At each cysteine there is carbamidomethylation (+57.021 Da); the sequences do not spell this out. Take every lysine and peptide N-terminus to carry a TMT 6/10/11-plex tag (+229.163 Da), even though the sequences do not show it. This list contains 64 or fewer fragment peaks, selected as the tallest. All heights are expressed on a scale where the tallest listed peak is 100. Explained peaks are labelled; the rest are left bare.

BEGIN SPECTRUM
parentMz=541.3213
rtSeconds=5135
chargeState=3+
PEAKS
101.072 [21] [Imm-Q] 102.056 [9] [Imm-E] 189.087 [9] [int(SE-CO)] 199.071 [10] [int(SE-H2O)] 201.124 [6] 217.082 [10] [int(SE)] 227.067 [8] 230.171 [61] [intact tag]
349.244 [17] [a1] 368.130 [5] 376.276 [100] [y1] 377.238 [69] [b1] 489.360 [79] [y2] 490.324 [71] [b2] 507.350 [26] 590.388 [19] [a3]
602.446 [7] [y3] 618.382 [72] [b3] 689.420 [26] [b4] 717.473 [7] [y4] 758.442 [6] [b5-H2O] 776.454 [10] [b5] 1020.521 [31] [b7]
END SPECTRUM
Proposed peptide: FLQASEDLLK, probability 99%
PTMs: only the fixed ones | Cleavages seen: 9 of 9 | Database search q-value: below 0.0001 | Protein match: Nucleoside diphosphate kinase (nme2b.1, Q9IAD3) | Order not shown by the fragments: none

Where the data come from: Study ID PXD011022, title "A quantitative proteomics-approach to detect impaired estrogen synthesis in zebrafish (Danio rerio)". Biological source: Danio rerio. Recorded for this sample: material: testis; time: 21 days exposure. Proteins were cut into peptides with trypsin. Acquired on Q Exactive.